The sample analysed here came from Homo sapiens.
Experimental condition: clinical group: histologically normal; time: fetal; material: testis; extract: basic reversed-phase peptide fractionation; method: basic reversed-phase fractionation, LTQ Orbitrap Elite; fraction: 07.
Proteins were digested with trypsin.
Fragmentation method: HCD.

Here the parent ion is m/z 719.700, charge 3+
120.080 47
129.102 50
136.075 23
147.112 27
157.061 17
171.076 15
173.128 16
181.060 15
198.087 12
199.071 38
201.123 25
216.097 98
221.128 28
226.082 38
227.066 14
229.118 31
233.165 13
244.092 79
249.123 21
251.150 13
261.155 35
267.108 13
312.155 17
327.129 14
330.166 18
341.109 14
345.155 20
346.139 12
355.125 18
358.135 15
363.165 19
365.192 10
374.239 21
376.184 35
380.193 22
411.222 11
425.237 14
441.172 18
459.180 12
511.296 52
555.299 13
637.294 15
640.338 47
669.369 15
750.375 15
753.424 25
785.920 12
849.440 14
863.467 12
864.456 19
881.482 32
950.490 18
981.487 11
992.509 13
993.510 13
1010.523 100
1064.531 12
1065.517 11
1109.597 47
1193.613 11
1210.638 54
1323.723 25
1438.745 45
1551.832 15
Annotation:
y1+ +K	147.112
y2+ +N	261.155
y3+ +L	374.239
y4+ +H	511.296
y5+ +E	640.338
y6+ +I	753.424
y7+ +Q	881.482
y8+ +Q[Deamidated]	1010.523
y9+ +V	1109.597
y9++	555.299
y10+ +T	1210.638
y11+ +L	1323.723
y12+ +D	1438.745
y13+ +L	1551.832
b2+ +NE	244.092
b3+ +N	358.135
b4+ +T	459.180
y1-H2O+	129.102
y7-H2O+	863.467
y7-NH3+	864.456
y8-H2O+	992.509
y10-NH3+	1193.613
b2-H2O+	226.082
b2-NH3+	227.066
b3-NH3+	341.109
b4-H2O+	441.172
a2+	216.097
TV-CO internal	173.128
TV internal	201.123
TF-CO internal	221.128
LD internal	229.118
TF internal	249.123
HL internal	251.150
EH internal	267.108
DLT-H2O internal	312.155
DLT internal	330.166
NTF-H2O internal	345.155
NTF internal	363.165
HLN internal	365.192
FLD internal	376.184
IEH internal	380.193
immonium F	120.080
y8-H2O+ isotope	993.510
Possible peptides:
* NENTFLDLTVQ[Deamidated]QIEHLNK - very high, 98%
Mods: deamidation on Q11
Source protein: UTP--glucose-1-phosphate uridylyltransferase (UGP2, Q16851)
Location: 134-151
Taxon: Homo sapiens
Measured neutral mass: 2156.078 Da
Residues the ladder does not order: N1-E2